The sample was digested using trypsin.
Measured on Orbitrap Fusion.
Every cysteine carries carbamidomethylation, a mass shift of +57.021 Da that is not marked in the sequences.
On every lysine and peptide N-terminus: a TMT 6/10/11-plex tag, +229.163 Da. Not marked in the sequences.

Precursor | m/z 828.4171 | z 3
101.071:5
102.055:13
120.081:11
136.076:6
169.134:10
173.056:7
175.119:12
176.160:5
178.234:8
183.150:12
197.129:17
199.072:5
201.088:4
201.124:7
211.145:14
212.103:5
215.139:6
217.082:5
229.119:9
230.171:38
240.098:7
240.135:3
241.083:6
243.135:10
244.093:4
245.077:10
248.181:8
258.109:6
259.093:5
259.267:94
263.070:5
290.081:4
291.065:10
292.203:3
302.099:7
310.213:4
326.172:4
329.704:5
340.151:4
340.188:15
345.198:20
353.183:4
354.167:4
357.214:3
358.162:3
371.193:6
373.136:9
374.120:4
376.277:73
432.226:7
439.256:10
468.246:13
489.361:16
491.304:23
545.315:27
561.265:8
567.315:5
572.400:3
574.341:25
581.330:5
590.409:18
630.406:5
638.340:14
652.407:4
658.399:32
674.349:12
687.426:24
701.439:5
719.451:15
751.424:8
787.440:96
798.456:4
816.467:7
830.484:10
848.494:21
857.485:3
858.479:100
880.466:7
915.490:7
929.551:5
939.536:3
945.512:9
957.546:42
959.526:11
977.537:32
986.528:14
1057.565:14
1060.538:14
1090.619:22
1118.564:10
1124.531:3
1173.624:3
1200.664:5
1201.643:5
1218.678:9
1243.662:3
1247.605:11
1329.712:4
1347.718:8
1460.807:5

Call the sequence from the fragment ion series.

Precursor record: m/z 828.4171 | charge 3+ | neutral mass 2482.229 Da.

Here is the y series, read from the C-terminus and starting from water plus a proton (19.018):
y1 376.277: +357.259 = K(+229.16)
y2 491.304: +115.027 = D
y3 638.340: +147.036 = M(+15.99)
y4 751.424: +113.084 = L/I
y5 880.466: +129.042 = E
y7 1124.531: +244.065 = maybe D + E; order not shown
From: last y ion; to: whole peptide (MH+); difference: 1358.71 = a stretch that the mass alone does not identify

b series, reading in from the N-terminus, initial value a proton (1.007):
b1 345.198: +344.191 = tentatively D, after taking off the terminal +229.16
b2 432.226: +87.028 = S
b3 545.315: +113.089 = L/I
b4 658.399: +113.084 = L/I
b5 787.440: +129.041 = E
b6 858.479: +71.039 = A
b7 957.546: +99.067 = V

Given the precursor mass, the b ion at 957.546 and the y ion at 1124.531 break bonds that are 402.17 apart: a stretch that the mass alone does not identify

What the steps support is [344.191 Da]SLLEAV[402.17 Da][244.065 Da]ELM[Oxidation]DK; they leave the rest open. L = Leu or Ile.

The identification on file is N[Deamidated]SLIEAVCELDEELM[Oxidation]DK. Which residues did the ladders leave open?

[TMT6plex]-N[Deamidated] weighs 344.190, for the gap of 344.191.
C[Carbamidomethyl]EL weighs 402.157, for the gap of 402.17.
DE weighs 244.070, for the gap of 244.065.
Whole peptide: calculated 2482.222 Da, measured 2482.229.

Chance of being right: 99%
Fragment annotation: b(6) at 858.479, b(5) at 787.440, y(1) at 376.277, b(7) at 957.546, tag ion at 230.171, b(4) at 658.399, b(3) at 545.315, y(3)-CH4SO at 574.341, y(4)-CH4SO at 687.426, y(2) at 491.304, b(1) at 345.198, y(7)-CH4SO at 1060.538, y(3) at 638.340, Imm-E at 102.055, a(6) at 830.484, y(6)-CH4SO at 945.512, y(4) at 751.424, y(5)-CH4SO at 816.467, y(5) at 880.466, b(2) at 432.226, a(4) at 630.406, a(7) at 929.551, DEE internal at 374.120, ELD-H2O internal at 340.151, y(7) at 1124.531, b(7)-H2O at 939.536, y(8)-CH4SO at 1173.624, ELD internal at 358.162